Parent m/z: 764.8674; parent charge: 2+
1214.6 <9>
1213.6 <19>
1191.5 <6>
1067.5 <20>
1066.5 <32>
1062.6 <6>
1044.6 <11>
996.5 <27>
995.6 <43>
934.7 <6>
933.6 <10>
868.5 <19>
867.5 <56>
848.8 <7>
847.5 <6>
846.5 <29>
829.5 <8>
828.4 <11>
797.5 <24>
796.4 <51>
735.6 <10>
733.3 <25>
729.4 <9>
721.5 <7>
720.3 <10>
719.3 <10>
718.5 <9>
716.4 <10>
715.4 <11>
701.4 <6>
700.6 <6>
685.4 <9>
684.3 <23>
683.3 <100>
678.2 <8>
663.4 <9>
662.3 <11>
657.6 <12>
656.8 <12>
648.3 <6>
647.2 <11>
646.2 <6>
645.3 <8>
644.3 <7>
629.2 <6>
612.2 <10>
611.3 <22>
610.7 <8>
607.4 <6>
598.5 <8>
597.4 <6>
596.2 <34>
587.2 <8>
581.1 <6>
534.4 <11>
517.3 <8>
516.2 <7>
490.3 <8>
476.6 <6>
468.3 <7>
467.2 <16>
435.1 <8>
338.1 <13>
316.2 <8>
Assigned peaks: 338.1: y2+ +YR | 467.2: y3+ +E | 596.2: y4+ +E | 683.3: y5+ +S | 796.4: y6+ +L | 867.5: y7+ +A | 995.6: y8+ +Q | 1066.5: y9+ +A | 1213.6: y10+ +F | 607.4: y10++ | 656.8: y11++ +V | 316.2: b3+ +TDV | 534.4: b5+ +FA | 662.3: b6+ +Q | 733.3: b7+ +A | 846.5: b8+ +L | 933.6: b9+ +S | 1062.6: b10+ +E | 1191.5: b11+ +E | 516.2: b5-H2O+ | 644.3: b6-H2O+ | 645.3: b6-NH3+ | 715.4: b7-H2O+ | 828.4: b8-H2O+ | 435.1: a4+ | 597.4: y4+ iso1 | 684.3: y5+ iso1 | 797.5: y6+ iso1 | 847.5: b8+ iso1 | 868.5: y7+ iso1 | 934.7: b9+ iso1 | 996.5: y8+ iso1 | 1067.5: y9+ iso1 | 1214.6: y10+ iso1
Suggested sequence: TDVFAQALSEEYR [99%]
Modified residues: none
Share of listed intensity explained: 73%
Precursor neutral mass: 1527.720 Da

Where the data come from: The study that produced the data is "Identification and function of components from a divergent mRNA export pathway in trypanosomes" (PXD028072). Species: Trypanosoma cruzi Dm28c. Affinity-purified proteins were run into 4–12% NuPAGE gel, silver-stained, excised and digested in-gel with trypsin; peptides were analysed by nano LC-MS/MS on C18 with an Orbitrap (data-dependent CID). Conditions of this sample: strain: Dm28c; genotype: wild type. Cleavage enzyme: trypsin. The measurements were made on LTQ Orbitrap XL ETD. Fragment masses are of low resolution, good to about 0.5 m/z.